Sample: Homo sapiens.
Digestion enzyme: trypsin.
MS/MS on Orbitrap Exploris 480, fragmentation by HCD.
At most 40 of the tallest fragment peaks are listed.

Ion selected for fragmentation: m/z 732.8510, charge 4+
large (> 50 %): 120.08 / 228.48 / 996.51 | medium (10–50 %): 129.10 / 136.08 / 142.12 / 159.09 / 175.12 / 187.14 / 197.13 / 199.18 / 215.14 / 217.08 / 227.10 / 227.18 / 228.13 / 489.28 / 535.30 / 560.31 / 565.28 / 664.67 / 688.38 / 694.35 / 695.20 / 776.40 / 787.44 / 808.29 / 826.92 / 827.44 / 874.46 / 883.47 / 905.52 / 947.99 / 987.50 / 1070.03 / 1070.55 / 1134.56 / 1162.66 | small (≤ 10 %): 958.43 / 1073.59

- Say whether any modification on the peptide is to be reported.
  The answer is no.

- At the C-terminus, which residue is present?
  Arginine [R].

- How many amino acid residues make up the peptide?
  The peptide is 24 residues long.

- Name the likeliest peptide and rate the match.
  LTDSEDEFPEITEEMEKEIKNVFR, very strong, 99%

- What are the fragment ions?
  y1 = 175.12; y4 = 535.30; y7 = 905.52; y9 = 1162.66; y12(2+) = 776.40; y13(2+) = 826.92; y14(2+) = 883.47; y15(2+) = 947.99; y16(2+) = 996.51; y16(3+) = 664.67; y17(2+) = 1070.03; y18(2+) = 1134.56; b2 = 215.14; y14-H2O(2+) = 874.46; y16-H2O(2+) = 987.50; b2-H2O = 197.13; a2 = 187.14; internal TD = 217.08; internal PE = 227.10; imm(F) = 120.08

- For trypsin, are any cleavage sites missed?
  Missed cleavage count: 2; located after K17 and K20.

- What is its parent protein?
  Sentrin-specific protease 1 (SENP1, Q9P0U3), residues 413 to 436.

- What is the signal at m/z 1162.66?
  Ion: y9. m/z: 1162.66. Corresponds to the last 9 residues (EKEIKNVFR), charge 1+.

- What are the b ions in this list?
  b2.